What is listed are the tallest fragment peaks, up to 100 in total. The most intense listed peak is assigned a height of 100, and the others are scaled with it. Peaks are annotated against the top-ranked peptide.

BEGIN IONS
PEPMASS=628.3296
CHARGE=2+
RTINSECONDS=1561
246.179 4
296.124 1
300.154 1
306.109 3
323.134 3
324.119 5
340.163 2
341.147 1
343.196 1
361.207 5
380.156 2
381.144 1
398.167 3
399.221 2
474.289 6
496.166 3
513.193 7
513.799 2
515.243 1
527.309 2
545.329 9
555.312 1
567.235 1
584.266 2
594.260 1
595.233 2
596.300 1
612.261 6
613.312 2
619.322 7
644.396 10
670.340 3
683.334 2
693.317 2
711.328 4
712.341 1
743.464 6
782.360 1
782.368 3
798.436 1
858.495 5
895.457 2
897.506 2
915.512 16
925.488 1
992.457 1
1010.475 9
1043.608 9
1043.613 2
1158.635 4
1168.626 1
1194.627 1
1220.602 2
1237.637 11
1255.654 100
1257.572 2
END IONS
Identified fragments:
y2 +VK: 246.18
y3 +D: 361.21
y4 +L: 474.29
y5 +A: 545.33
y6 +V: 644.40
y7 +V: 743.46
y8 +D: 858.50
y9 +G: 915.51
y10 +K: 1043.61
y11 +D: 1158.64
b3 +N[Ammonia-loss]DK: 341.15
b4 +G: 398.17
b5 +D: 513.19
b6 +V: 612.26
b7 +V: 711.33
b8 +A: 782.37
b9 +L: 895.46
b10 +D: 1010.48
y3-H2O: 343.20
y9-H2O: 897.51
y10-NH3^2+: 513.80
b3-H2O: 323.13
b3-NH3: 324.12
b4-H2O: 380.16
b4-NH3: 381.14
b5-NH3: 496.17
b6-NH3: 595.23
b7-H2O: 693.32
a6: 584.27
a7: 683.33
precursor-H2O^2+: 619.32
precursor: 1255.65
internal ALD: 300.15
internal VALD: 399.22
Candidate sequences:
  N[Ammonia-loss]DKGDVVALDVK (confidence 90%)
PTMs: ammonia loss on N1; Chemical formula: C54H90N14O20; Error: -0.7 ppm; Explained intensity: 85%; Bonds covered: 10 of 11; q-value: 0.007; Observed mass: 1254.645 Da; Order not fixed by the main ion series: V11-K12

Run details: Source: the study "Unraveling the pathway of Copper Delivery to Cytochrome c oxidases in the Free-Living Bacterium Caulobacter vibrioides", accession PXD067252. The sample is from Caulobacter vibrioides NA1000. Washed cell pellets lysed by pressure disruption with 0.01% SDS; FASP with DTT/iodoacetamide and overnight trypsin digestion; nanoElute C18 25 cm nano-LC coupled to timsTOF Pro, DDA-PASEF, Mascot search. Protease: trypsin. Analysis was carried out on timsTOF Pro.